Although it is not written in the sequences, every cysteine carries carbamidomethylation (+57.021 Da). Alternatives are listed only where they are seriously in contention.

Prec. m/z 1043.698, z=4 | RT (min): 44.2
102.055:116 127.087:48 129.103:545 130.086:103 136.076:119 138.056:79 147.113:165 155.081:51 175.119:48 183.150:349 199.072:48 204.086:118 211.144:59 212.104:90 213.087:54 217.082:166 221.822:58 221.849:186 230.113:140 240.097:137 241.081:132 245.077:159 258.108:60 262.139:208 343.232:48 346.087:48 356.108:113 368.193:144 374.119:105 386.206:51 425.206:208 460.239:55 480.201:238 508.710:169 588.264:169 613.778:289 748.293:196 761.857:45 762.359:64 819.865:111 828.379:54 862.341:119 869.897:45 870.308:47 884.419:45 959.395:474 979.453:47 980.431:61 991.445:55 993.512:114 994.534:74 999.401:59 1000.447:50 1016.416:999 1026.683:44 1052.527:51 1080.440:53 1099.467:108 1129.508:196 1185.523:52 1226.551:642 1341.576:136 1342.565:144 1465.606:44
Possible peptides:
#1 QEKPVNGEDKGDSGVDTQNSEGNADEEDPLGPNCYYDK as its M+1 isotope, likely
#2 QEKPVNGEDKGDSGVDTQN(deam)SEGNADEEDPLGPNCYYDK, unlikely
Protein: Protein LSM14 homolog A (LSM14A, Q8ND56)
Protein positions: 328-365
Taxon: Homo sapiens
Precursor neutral mass: 4170.763 Da (M+1 peak)
Matched peaks (first sequence):
m/z 102.055: immonium E
m/z 127.087: internal-GP-CO
m/z 129.103: y1-H2O
m/z 130.086: y1-NH3
m/z 136.076: immonium Y
m/z 147.113: y1
m/z 155.081: internal-GP
m/z 183.150: internal-PL-CO
m/z 199.072: internal-DT-H2O
m/z 211.144: internal-PL
m/z 212.104: internal-PN
m/z 213.087: internal-DP
m/z 217.082: internal-DT
m/z 230.113: a2
m/z 240.097: b2-H2O
m/z 241.081: b2-NH3
m/z 245.077: internal-ED
m/z 258.108: b2
m/z 262.139: y2
m/z 356.108: internal-DEE-H2O
m/z 368.193: b3-H2O
m/z 374.119: internal-DEE
m/z 386.206: b3
m/z 425.206: y3
m/z 480.201: y7++
m/z 508.710: y8++
m/z 588.264: y4
m/z 613.778: y10++
m/z 748.293: y5
m/z 761.857: b15-H2O++
m/z 762.359: b15-NH3++
m/z 819.865: b16-NH3++
m/z 828.379: b16++
m/z 862.341: y6
m/z 869.897: b17-H2O++
m/z 959.395: y7
m/z 979.453: b9-H2O
m/z 980.431: b9-NH3
m/z 991.445: b19-NH3++
m/z 1016.416: y8
m/z 1099.467: b21-NH3++
m/z 1129.508: y9
m/z 1226.551: y10
m/z 1341.576: y11
m/z 1342.565: b26-NH3++

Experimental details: Sample from Homo sapiens. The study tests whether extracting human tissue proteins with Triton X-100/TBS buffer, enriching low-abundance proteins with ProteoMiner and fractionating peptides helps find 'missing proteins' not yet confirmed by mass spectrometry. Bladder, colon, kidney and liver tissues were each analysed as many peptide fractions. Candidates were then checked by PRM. Peptides were generated by digestion with trypsin. Spectra were acquired by HCD fragmentation.